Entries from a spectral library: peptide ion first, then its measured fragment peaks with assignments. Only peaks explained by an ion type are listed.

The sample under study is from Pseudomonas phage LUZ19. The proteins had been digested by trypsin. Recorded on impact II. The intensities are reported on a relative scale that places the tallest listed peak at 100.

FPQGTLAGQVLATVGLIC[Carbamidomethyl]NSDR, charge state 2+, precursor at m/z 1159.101
283.138[38] = PQG internal;
343.196[10] = GTLA internal;
355.180[31] = b3-H2O;
373.185[38] = b3;
377.176[13] = y3;
384.186[49] = PQGT internal;
430.207[33] = b4;
491.221[18] = y4;
497.270[26] = PQGTL internal;
503.259[20] = a5;
513.242[40] = b5-H2O;
531.256[41] = b5;
568.309[38] = PQGTLA internal;
616.343[54] = a6;
626.328[37] = b6-H2O;
634.225[9] = y5-NH3;
644.340[45] = b6;
651.250[59] = y5;
687.382[28] = a7;
697.365[24] = b7-H2O;
715.377[39] = b7;
764.334[37] = y6;
772.399[15] = b8;
877.419[14] = y7;
882.439[14] = b9-H2O;
900.458[34] = b9;
934.440[99] = y8;
999.525[28] = b10;
1033.511[37] = y9;
1076.562[12] = y21-H2O^2;
1085.570[22] = y21^2;
1112.614[10] = b11;
1134.558[68] = y10;
1150.095[12] = prec-H2O^2;
1205.595[91] = y11;
1318.680[100] = y12;
1417.750[54] = y13;
1545.812[19] = y14;
1602.830[85] = y15;
1673.866[58] = y16;
1786.959[20] = y17;
1945.024[17] = y19
Confidence: 99%